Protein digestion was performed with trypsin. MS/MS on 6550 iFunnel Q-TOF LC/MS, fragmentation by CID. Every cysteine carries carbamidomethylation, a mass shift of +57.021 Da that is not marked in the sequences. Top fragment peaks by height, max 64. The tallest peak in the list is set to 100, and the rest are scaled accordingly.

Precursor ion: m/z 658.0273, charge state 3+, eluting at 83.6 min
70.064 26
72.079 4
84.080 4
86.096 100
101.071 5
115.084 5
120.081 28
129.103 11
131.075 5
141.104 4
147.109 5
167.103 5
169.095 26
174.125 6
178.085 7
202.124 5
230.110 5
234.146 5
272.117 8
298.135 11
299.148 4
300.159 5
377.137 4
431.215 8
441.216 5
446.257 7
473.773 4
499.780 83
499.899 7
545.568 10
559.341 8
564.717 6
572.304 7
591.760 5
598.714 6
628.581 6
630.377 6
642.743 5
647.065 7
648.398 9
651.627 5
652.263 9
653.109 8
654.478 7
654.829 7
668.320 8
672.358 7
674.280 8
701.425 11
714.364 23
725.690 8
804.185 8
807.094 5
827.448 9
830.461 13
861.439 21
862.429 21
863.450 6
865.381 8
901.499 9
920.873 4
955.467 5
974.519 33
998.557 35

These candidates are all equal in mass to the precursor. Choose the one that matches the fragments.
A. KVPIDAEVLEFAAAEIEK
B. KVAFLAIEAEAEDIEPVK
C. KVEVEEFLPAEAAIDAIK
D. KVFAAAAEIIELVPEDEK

The answer is KVEVEEFLPAEAAIDAIK, option C.

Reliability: 0.99
Peak labels: y4 = 446.257, y5 = 559.341, y6 = 630.377, y7 = 701.425, y8 = 830.461, y9 = 901.499, y10 = 998.557, y10++ = 499.780, b6 = 714.364, b7 = 861.439, b7++ = 431.215, b8 = 974.519, y1-H2O = 129.103, internal PA-CO = 141.104, internal PA = 169.095, imm P = 70.064, imm V = 72.079, imm K-NH3 = 84.080, imm L/I = 86.096, imm F = 120.081